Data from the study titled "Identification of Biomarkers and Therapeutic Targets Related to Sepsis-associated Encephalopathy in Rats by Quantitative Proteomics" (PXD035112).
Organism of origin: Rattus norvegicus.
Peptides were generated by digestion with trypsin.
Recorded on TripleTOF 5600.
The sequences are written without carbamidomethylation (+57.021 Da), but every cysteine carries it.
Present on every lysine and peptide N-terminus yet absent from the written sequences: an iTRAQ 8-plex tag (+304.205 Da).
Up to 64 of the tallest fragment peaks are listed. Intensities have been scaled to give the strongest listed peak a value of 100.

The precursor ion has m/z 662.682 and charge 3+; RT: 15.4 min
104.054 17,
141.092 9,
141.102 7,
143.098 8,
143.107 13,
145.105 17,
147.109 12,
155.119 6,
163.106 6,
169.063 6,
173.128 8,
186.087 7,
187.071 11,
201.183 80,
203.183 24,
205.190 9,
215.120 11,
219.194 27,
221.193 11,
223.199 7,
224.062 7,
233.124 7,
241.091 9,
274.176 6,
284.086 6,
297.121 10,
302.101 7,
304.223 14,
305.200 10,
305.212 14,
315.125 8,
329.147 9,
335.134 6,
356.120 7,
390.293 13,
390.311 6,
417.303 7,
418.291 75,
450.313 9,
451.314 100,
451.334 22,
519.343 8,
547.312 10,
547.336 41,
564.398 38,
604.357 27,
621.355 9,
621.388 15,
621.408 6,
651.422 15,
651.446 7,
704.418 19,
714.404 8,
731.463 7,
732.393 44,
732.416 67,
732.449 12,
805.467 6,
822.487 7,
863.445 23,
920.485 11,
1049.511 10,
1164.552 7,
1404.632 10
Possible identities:
1. LEGQMGEDGNSIK, 99%
Calculated monoisotopic mass: 1985.0349 Da
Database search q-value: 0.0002
Protein match: Neural cell adhesion molecule 1 (Ncam1, P13596)
Residues: 617-629
Residues the ladder does not order: G9-N10
Peak annotations:
104.054,immonium M
186.087,int GQ
187.071,int EG
305.212,cleaved tag
315.125,int EGQ
390.293,a1
418.291,b1
451.314,y1
519.343,a2
547.336,b2
564.398,y2
604.357,b3
651.446,y3
704.418,a4
714.404,b4-H2O
732.416,b4
805.467,y5-NH3
822.487,y5
863.445,b5
920.485,b6
1049.511,b7
1164.552,b8
1404.632,b11-H2O